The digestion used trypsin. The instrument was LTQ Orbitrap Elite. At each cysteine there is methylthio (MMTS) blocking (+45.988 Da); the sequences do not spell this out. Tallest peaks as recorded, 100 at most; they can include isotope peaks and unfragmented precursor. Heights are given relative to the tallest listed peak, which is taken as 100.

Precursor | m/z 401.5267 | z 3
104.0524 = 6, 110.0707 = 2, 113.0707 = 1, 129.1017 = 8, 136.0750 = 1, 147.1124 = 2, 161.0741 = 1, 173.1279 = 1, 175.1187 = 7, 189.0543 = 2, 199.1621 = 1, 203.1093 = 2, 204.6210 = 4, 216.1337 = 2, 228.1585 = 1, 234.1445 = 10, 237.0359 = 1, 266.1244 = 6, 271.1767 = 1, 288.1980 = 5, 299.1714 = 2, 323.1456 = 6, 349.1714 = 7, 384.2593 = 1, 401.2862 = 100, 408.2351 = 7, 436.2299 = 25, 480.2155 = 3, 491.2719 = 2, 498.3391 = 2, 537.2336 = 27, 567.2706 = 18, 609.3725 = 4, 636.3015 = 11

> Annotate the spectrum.
y(1) +K = 147.1124, y(2) +S = 234.1445, y(3) +D = 349.1714, y(4) +M = 480.2155, y(5) +G = 537.2336, y(6) +V = 636.3015, b(2) +HQ = 266.1244, b(3) +G = 323.1456, b(4) +I = 436.2299, b(5) +M = 567.2706, y(1)-H2O = 129.1017, y(2)-H2O = 216.1337, a(4) = 408.2351, int(QGI) = 299.1714, imm. M = 104.0524, imm. H = 110.0707

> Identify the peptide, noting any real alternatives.
HQGIMVGMDSK
Confidence: 0.99

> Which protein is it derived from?
Actin (POCTA_138.1.T0200198, A0A8S1T6E2, Paramecium octaurelia), residues 40 to 50; it is shared, with other genes numbering 2.